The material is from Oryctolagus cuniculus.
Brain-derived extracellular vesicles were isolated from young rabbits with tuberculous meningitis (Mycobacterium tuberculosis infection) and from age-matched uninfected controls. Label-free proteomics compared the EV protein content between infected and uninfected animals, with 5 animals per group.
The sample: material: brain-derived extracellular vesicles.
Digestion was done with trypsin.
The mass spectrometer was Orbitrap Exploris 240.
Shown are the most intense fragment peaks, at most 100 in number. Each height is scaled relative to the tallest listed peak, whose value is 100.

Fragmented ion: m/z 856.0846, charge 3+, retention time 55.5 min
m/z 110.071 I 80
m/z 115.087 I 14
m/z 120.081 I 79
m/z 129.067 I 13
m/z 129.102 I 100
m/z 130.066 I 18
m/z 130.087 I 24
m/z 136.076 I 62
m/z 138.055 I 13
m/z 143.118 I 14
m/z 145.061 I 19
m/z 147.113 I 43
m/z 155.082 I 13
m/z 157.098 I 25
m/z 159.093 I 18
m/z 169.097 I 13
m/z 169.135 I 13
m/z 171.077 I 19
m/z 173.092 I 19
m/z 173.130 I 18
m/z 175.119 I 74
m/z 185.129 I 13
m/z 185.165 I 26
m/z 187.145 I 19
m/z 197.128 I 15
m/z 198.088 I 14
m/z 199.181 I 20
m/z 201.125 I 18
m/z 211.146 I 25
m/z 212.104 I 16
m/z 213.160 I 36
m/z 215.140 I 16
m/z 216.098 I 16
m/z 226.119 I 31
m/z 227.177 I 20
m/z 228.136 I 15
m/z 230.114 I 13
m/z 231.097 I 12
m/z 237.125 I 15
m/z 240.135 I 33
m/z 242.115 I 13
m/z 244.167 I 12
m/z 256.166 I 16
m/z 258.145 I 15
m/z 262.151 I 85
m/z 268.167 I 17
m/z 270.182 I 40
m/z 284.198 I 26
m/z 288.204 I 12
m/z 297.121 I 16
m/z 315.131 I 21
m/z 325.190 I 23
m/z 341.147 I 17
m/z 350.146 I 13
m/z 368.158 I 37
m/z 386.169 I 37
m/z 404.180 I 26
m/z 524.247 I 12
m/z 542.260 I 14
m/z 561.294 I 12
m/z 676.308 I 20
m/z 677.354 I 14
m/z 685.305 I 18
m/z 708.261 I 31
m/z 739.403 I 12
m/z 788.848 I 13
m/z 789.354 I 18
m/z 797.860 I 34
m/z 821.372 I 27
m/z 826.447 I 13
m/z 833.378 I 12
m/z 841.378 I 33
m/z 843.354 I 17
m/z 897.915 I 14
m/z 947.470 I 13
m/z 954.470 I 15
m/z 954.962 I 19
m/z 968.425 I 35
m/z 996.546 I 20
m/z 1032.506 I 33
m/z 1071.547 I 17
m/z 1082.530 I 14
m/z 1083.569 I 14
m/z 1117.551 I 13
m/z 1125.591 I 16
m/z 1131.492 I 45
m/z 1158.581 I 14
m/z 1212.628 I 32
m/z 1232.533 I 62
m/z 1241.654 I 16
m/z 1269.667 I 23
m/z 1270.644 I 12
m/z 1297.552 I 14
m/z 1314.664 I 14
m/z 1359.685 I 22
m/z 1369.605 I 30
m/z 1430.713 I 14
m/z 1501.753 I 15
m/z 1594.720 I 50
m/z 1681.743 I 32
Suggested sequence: SGSTAVGVLISPQHTYFINC[+57.0215]GDSR
Probability: 99%
Calculated mass: 2565.2282 Da
Share of listed intensity explained: 59%
Bond coverage: 16 of 23
Protein's organism: Oryctolagus cuniculus
Precursor neutral mass: 2565.232 Da
Order not fixed by the main ion series: S1-G2, S3-T4, G7-V8, P12-Q13, N19-D22
Matched peaks: 110.07 imm H | 120.08 imm F | 129.10 internal VG-CO | 136.08 imm Y | 145.06 b2 | 155.08 internal TA-H2O | 157.10 internal VG | 173.09 internal TA | 173.13 internal IS-CO | 175.12 y1 | 185.17 internal VL-CO | 199.18 internal LI-CO | 201.13 internal IS | 213.16 internal VL | 226.12 internal PQ | 227.18 internal LI | 228.14 internal IN | 256.17 internal VGV | 262.15 y2 | 270.18 internal GVL | 315.13 b4-H2O | 386.17 b5-H2O | 404.18 b5 | 542.26 b7-H2O | 676.31 y11-H2O++ | 685.31 y11++ | 708.26 y6 | 788.85 y13-H2O++ | 789.35 y13-NH3++ | 797.86 y13++ | 821.37 y7 | 841.38 y14++ | 897.92 y15++ | 954.47 y16++ | 968.43 y8 | 1032.51 y18++ | 1117.55 y20++ | 1131.49 y9 | 1232.53 y10 | 1369.61 y11 | 1594.72 y13 | 1681.74 y14